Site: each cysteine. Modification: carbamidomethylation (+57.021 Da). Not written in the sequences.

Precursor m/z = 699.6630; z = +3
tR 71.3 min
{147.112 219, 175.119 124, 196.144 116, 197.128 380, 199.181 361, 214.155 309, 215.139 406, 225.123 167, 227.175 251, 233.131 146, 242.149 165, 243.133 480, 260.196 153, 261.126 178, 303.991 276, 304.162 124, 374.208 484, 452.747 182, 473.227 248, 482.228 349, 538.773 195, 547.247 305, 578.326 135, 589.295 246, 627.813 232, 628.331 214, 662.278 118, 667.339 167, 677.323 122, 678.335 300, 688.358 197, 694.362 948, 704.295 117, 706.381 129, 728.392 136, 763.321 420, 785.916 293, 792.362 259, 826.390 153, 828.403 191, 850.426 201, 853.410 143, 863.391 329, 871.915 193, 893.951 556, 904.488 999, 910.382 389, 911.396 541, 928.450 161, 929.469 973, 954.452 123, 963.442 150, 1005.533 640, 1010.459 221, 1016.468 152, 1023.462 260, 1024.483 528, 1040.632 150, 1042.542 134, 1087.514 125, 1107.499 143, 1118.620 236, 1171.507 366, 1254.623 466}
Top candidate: DQHPPELQAAFADCAADIK
Match probability: 0.90
Alternatives: none close
Mods: only the fixed ones; Calculated monoisotopic mass: 2095.9633 Da; Error: +1.8 ppm; Explained intensity: 13%; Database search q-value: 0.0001; Protein: Small ribosomal subunit protein mS39 (PTCD3, Q2KI62); Organism: Bos taurus; Neutral mass: 2095.967 Da
Peak annotations:
- y1, 147.112
- y2, 260.196
- b8++, 473.227
- y6, 677.323
- b6, 704.295
- y7, 792.362
- y8, 863.391
- b17-H2O++, 910.382
- y9, 1010.459
- b9, 1016.468
- b10, 1087.514

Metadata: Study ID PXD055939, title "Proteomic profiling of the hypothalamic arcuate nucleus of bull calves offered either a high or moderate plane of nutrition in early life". The sample under study is from Bos taurus. Experimental condition: material: hypothalamic arcuate nucleus. Digestion: trypsin. Run on Q Exactive HF, fragmented with HCD.